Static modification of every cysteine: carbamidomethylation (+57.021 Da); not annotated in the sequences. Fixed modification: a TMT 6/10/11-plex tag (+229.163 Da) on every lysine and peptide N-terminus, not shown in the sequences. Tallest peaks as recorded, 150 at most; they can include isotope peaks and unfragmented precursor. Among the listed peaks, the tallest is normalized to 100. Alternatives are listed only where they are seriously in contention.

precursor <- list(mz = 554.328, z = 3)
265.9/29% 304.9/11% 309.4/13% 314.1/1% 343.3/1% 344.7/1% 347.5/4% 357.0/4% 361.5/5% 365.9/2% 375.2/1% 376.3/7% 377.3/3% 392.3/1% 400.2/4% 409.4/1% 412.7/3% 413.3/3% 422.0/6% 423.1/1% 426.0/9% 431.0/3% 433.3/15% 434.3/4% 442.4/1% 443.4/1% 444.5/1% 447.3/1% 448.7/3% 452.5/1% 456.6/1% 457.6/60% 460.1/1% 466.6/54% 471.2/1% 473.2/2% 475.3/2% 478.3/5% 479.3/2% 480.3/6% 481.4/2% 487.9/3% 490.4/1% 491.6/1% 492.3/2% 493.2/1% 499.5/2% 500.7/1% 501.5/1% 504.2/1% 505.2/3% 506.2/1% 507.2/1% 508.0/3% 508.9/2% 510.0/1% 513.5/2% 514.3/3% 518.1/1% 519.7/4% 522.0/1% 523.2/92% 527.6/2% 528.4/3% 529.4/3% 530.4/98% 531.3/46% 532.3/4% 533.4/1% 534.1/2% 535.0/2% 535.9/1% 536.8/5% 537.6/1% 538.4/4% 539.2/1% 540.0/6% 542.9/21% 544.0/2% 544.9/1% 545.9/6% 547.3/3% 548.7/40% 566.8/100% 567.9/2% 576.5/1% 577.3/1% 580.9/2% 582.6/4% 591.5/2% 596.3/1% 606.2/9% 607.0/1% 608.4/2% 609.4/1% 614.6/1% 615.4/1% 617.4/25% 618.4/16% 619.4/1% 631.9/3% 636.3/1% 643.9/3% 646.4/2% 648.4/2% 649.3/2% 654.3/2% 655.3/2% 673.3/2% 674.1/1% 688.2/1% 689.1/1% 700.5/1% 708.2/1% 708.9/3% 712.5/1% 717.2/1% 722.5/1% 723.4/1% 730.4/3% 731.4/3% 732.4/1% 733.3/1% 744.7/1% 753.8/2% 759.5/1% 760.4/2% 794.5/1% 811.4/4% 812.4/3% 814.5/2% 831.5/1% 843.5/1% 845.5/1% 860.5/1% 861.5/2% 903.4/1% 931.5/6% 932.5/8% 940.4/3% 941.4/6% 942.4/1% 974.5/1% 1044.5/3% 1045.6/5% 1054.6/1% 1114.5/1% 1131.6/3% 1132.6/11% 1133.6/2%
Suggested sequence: FTPPSTALSPGK [firm]
Modified residues: only the fixed ones | Molecular formula: C71[13C]8H127N15[15N]2O21 | Calculated monoisotopic mass: 1659.9602 Da | Cleavages seen: 6 of 11 | Protein: Runt-related transcription factor 1 (RUNX1, Q01196)
Marked peaks: y3 2+ 265.9 | y4 2+ 309.4 | y1 376.3 | y2 433.3 | y2 isotope 434.3 | b7 2+ 466.6 | b2 478.3 | b2 isotope 479.3 | b8 2+ 523.2 | y3 530.4 | y3 isotope 531.3 | p-H2O 3+ 548.7 | b9 2+ 566.8 | y4 617.4 | y5 730.4 | b7 931.5 | b8 1044.5 | b9 1131.6

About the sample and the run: The sample material stems from Homo sapiens. Recorded for this sample: run type: fraction series; strain: Jurkat; material: cells; health: T-cell acute lymphoblastic leukemia cell line; time: 4 hours; tmt channels: vehicle (DMSO) x3, ALV1 1 µM, ALV2 1 µM; fraction: 3. The digest was prepared with trypsin. The instrument in this experiment was Orbitrap Fusion Lumos; ions were fragmented by CID. MS2 resolution: low (0.5 m/z tolerance).